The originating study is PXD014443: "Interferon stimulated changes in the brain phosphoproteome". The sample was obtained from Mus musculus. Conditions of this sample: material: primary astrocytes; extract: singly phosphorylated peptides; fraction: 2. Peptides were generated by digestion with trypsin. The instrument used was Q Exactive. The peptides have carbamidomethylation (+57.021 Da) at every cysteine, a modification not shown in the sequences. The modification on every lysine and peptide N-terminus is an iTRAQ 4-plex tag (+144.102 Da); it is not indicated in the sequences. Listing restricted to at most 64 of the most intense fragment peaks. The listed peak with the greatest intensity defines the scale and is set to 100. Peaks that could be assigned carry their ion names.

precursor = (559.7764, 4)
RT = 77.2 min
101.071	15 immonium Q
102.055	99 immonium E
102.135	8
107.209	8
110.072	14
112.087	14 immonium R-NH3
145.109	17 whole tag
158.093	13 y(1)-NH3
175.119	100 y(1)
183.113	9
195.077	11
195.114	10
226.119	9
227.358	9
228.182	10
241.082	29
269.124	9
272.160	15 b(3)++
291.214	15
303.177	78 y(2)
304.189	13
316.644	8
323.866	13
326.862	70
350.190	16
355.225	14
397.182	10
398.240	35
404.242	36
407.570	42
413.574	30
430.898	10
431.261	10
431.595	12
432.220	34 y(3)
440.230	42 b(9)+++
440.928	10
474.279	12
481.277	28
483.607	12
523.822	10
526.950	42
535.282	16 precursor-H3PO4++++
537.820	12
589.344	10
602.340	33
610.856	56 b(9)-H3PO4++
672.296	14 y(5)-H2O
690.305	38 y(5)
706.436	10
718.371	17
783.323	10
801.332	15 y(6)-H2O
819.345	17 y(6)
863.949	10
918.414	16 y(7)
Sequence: NQRPLRS[+79.9663]LEVEEEEQR
Conf.: fairly confident, 90%
Theoretical neutral mass: 2235.0767 Da
Explained intensity: 47%
Cleavages seen: 7 of 15
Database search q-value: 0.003
Source protein: Nestin (Nes, Q6P5H2)
Location: 856-871
Organism: Mus musculus
Precursor neutral mass: 2235.076 Da
Residues the ladder does not order: N1-R3, P4-E9